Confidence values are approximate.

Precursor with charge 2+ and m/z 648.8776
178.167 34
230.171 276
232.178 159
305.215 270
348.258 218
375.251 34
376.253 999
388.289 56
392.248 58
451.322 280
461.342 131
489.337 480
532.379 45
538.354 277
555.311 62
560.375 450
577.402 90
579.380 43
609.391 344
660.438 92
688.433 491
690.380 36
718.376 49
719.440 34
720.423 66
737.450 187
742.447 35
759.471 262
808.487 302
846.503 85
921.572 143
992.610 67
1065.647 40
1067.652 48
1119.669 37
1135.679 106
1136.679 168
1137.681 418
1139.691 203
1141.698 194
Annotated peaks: 451.322: y1 +K[+304.2071], 579.380: y2 +Q, 742.447: y3 +Y, 555.311: b5, 718.376: b6 +Y, 690.380: a6, 305.215: tag ion
Assignment: AELIQYQK[+304.2071] (possible)
Precursor neutral mass: 1295.741 Da

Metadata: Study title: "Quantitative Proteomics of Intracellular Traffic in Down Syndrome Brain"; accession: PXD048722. Sample: Mus musculus. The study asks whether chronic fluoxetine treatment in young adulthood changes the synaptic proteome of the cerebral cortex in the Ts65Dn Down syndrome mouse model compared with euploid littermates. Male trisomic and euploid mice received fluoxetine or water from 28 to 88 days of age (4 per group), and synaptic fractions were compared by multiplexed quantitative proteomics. Conditions of this sample: strain: Ts65Dn x B6C3F1 offspring; material: cerebral cortex synaptic fraction; extract: Triton-insoluble synaptic fraction. Protein cleavage by trypsin. Spectra from Orbitrap Fusion.